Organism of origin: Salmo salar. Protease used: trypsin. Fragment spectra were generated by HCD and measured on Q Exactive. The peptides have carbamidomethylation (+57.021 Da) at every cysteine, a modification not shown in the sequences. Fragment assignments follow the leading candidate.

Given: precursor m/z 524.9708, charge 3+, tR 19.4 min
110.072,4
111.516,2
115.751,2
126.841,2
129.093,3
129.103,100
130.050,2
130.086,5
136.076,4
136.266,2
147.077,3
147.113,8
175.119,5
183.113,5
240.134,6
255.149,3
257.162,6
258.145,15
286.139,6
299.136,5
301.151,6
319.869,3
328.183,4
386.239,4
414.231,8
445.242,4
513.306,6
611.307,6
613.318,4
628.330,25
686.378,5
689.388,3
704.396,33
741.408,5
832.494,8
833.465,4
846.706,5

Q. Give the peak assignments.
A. 147.113 is y1 +K | 704.396 is y7 | 832.494 is y8 +K | 301.151 is b3 +KGD | 414.231 is b4 +I | 513.306 is b5 +V | 628.330 is b6 +D | 741.408 is b7 +I | 129.103 is y1-H2O | 130.086 is y1-NH3 | 257.162 is y2-H2O | 258.145 is y2-NH3 | 686.378 is y7-H2O | 611.307 is b6-NH3 | 386.239 is a4 | 286.139 is internal GDI

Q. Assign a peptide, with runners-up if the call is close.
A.
1) KGDIVDIKGTGTIQK [99%]

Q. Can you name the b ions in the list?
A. b3, b4, b5, b6 and b7.

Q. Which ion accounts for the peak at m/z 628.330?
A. m/z 628.330 is labelled b6, which refers to the first 6 residues (KGDIVD), charge 1+.

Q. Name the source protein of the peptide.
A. Large ribosomal subunit protein eL21 (rpl21, A0A1S3NHN7), residues 69 to 83; number of other genes with the same peptide: 1.